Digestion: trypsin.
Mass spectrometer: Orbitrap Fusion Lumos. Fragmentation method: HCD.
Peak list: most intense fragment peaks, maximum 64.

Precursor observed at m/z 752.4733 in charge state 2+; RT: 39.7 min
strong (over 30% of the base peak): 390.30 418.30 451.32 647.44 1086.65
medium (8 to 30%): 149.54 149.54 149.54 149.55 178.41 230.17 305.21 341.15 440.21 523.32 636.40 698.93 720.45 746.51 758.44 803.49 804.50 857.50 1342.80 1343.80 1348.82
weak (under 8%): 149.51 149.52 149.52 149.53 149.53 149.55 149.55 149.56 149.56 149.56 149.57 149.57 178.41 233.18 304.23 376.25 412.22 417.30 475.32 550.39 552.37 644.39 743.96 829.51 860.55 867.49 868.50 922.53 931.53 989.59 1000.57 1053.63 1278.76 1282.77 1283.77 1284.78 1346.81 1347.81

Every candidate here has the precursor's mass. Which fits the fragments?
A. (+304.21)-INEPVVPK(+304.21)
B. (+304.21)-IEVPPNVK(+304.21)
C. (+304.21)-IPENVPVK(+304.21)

The answer is C, (+304.21)-IPENVPVK(+304.21). For the b and y ions, the match counts are 8 for A, 5 for B and 12 for C.

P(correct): 99%
Ion assignments:
  418.30 b1
  647.44 y3
  1086.65 y7
  390.30 a1
  451.32 y1
  857.50 b5
  305.21 cleaved tag
  758.44 b4
  341.15 PEN internal
  440.21 PENV internal
  746.51 y4
  829.51 a5
  860.55 y5
  644.39 b3
  743.96 prec-NH3²⁺
  1053.63 b7
  550.39 y2
  989.59 y6